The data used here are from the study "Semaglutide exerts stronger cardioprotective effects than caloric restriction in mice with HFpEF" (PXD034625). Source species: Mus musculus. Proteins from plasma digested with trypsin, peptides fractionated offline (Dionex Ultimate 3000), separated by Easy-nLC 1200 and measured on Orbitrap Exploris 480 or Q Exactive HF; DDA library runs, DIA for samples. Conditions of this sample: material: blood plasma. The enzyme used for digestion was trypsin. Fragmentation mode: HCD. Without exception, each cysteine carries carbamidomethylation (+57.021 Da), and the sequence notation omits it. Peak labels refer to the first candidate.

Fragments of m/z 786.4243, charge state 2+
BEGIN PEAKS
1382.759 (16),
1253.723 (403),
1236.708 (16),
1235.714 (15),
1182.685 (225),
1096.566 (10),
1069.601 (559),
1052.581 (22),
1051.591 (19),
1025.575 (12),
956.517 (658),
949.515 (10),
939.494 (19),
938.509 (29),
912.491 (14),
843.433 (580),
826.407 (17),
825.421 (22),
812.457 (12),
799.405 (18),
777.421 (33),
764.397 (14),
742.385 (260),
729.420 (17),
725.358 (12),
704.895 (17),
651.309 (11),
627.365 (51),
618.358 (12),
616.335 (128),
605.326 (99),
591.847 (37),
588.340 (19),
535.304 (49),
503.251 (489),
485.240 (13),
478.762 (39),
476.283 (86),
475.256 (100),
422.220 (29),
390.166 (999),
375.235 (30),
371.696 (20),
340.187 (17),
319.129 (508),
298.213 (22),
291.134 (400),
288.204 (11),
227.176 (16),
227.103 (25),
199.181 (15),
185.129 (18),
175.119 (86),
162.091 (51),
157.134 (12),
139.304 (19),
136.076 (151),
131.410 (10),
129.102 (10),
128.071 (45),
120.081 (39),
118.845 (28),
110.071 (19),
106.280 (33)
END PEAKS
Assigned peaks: 390.166: b3; 956.517: y8; 843.433: y7; 1069.601: y9; 319.129: b2; 503.251: b4; 1253.723: y11; 291.134: a2; 742.385: y6; 1182.685: y10; 136.076: imm Y; 616.335: b5; 475.256: a4; 605.326: y5; 476.283: y4; 175.119: y1; 627.365: y11^2; 162.091: a1; 535.304: y9^2; 478.762: y8^2; 591.847: y10^2; 777.421: prec-H2O^2; 375.235: y3; 422.220: y7^2; 938.509: y8-H2O; 298.213: ALL internal; 825.421: y7-H2O; 1052.581: y9-NH3; 371.696: y6^2; 939.494: y8-NH3; 110.071: imm H; 588.340: a5; 1051.591: y9-H2O; 185.129: AL internal; 729.420: b6; 826.407: y7-NH3; 1382.759: y12; 1236.708: y11-H2O M+1; 227.176: LL internal; 1235.714: y11-H2O; 199.181: LL-CO internal; 485.240: b4-H2O; 725.358: y6-NH3; 812.457: b7-H2O; 157.134: AL-CO internal; 618.358: y11-H2O^2; 288.204: y2; 1096.566: b9; 949.515: b8-H2O
Proposed sequence: [Delta:H(2)C(2)]-YEALLLTHETSIR [85%]
Theoretical neutral mass: 1570.8355 Da; Explained intensity: 95%; Taxon: Mus musculus